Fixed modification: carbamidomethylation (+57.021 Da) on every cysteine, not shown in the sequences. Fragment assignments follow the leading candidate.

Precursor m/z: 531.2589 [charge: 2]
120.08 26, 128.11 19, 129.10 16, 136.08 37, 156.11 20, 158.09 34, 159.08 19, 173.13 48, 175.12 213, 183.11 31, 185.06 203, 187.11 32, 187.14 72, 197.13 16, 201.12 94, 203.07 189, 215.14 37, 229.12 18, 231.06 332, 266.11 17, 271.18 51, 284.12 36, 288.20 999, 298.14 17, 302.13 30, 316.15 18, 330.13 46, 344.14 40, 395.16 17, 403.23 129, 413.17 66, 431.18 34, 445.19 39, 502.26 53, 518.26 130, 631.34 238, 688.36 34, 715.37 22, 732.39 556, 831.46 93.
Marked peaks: 175.12: y1, 288.20: y2, 403.23: y3, 518.26: y4, 631.34: y5, 732.39: y6, 831.46: y7, 231.06: b2, 330.13: b3, 431.18: b4, 158.09: y1-NH3, 271.18: y2-NH3, 715.37: y6-NH3, 413.17: b4-H2O, 203.07: a2, 302.13: a3, 173.13: internal-VT-CO, 183.11: internal-VT-H2O, 187.14: internal-TL-CO, 197.13: internal-TL-H2O, 201.12: internal-VT, 215.14: internal-TL, 229.12: internal-LD, 298.14: internal-DVT-H2O, 316.15: internal-DVT, 344.14: internal-LDD, 445.19: internal-TLDD
Peptide call: DDVTLDDIR [very high, 99%]
Mods: none
Formula: C43H72N12O19
Theoretical neutral mass: 1060.5037 Da
Precursor mass error: -0.4 ppm
Explained intensity: 87%

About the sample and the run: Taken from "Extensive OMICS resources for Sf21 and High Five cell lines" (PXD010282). The study's record names Spodoptera frugiperda and Trichoplusia ni. Experimental condition: strain: Sf21; material: cells; extract: tryptic peptides, high pH reversed-phase prefractionated; method: MaxQuant Andromeda peak list, HCD FTMS. Enzymatic digestion was performed using trypsin. The peak lists were processed by MaxQuant, which moves fragments of known charge to their 1+ m/z.